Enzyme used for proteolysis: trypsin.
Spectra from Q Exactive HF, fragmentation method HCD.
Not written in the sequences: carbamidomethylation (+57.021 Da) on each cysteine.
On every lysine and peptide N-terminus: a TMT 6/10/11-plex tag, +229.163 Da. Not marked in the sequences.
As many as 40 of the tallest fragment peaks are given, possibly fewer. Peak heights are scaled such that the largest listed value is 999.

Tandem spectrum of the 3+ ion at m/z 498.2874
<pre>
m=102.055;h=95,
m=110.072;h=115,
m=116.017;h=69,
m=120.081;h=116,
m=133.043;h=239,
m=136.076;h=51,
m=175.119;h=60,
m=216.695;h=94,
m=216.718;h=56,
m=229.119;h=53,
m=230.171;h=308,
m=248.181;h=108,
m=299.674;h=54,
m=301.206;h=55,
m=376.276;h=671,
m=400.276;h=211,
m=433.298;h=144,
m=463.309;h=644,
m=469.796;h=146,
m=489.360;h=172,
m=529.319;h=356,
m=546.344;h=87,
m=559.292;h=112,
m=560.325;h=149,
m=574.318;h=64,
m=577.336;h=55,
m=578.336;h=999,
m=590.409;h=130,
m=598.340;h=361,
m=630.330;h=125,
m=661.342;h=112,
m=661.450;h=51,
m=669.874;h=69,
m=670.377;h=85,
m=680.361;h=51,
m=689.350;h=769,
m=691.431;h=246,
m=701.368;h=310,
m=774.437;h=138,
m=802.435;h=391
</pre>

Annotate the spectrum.
578.336: y3
689.350: b4
376.276: y1
463.309: y2
802.435: b5
529.319: b3
230.171: whole tag
133.043: immonium C(cam)
400.276: b2
560.325: y3-H2O
774.437: a5
102.055: immonium E
301.206: b1
229.119: internal VE

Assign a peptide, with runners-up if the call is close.
AVECLLDSK
Estimated confidence: confident, 99%

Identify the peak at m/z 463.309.
Identity of m/z 463.309: y2 - the last 2 residues (SK), charge 1+.

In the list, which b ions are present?
b1, b2, b3, b4 and b5.

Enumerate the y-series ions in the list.
y1, y2 and y3.

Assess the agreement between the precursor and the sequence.
Error +2.1 ppm vs. calculated m/z 498.2864.